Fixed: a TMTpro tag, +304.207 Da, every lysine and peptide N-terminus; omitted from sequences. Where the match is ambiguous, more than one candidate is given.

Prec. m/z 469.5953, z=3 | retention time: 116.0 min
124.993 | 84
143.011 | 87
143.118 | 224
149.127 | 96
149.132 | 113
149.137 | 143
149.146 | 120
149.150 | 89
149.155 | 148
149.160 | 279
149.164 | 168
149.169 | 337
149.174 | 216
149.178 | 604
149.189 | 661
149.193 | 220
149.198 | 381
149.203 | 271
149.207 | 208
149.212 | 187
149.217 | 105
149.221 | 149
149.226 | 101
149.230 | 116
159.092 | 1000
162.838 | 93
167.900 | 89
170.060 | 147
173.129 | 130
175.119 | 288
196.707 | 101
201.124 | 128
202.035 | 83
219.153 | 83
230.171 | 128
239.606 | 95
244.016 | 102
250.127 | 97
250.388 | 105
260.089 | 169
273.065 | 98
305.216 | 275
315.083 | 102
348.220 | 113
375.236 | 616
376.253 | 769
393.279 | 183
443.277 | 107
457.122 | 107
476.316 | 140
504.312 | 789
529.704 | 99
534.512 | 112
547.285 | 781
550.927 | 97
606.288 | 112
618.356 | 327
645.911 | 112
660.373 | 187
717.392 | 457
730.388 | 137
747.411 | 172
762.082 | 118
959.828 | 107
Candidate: AQWGIGDSIR (99%)
PTMs: only the fixed ones
Chemical formula: C56[13C]7H100N16[15N]2O18
Theoretical neutral mass: 1405.7639 Da
Precursor error: +0.2 ppm
Bonds covered: 7 of 9
Precursor neutral mass: 1405.764 Da
Order not shown by the fragments: G6-D7, S8-I9
Explained peaks:
124.993 | 84 ?
143.011 | 87 ?
143.118 | 224 ?
149.127 | 96 ?
149.132 | 113 ?
149.137 | 143 ?
149.146 | 120 ?
149.150 | 89 ?
149.155 | 148 ?
149.160 | 279 ?
149.164 | 168 ?
149.169 | 337 ?
149.174 | 216 ?
149.178 | 604 ?
149.189 | 661 ?
149.193 | 220 ?
149.198 | 381 ?
149.203 | 271 ?
149.207 | 208 ?
149.212 | 187 ?
149.217 | 105 ?
149.221 | 149 ?
149.226 | 101 ?
149.230 | 116 ?
159.092 | 1000 imm W
162.838 | 93 ?
167.900 | 89 ?
170.060 | 147 ?
173.129 | 130 ?
175.119 | 288 y1
196.707 | 101 ?
201.124 | 128 ?
202.035 | 83 ?
219.153 | 83 ?
230.171 | 128 ?
239.606 | 95 ?
244.016 | 102 ?
250.127 | 97 ?
250.388 | 105 ?
260.089 | 169 int(GDS)
273.065 | 98 ?
305.216 | 275 whole tag
315.083 | 102 ?
348.220 | 113 ?
375.236 | 616 y3
376.253 | 769 b1
393.279 | 183 ?
443.277 | 107 ?
457.122 | 107 ?
476.316 | 140 a2
504.312 | 789 b2
529.704 | 99 ?
534.512 | 112 ?
547.285 | 781 y5
550.927 | 97 ?
606.288 | 112 ?
618.356 | 327 ?
645.911 | 112 ?
660.373 | 187 y6
717.392 | 457 y7
730.388 | 137 b4-NH3
747.411 | 172 b4
762.082 | 118 ?
959.828 | 107 ?

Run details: The specimen is from Mus musculus. Experimental condition: strain: Ts65Dn x B6C3F1 offspring; material: cerebral cortex synaptic fraction; extract: Triton-insoluble synaptic fraction. Proteins were subjected to digestion with trypsin. The data come from Orbitrap Fusion.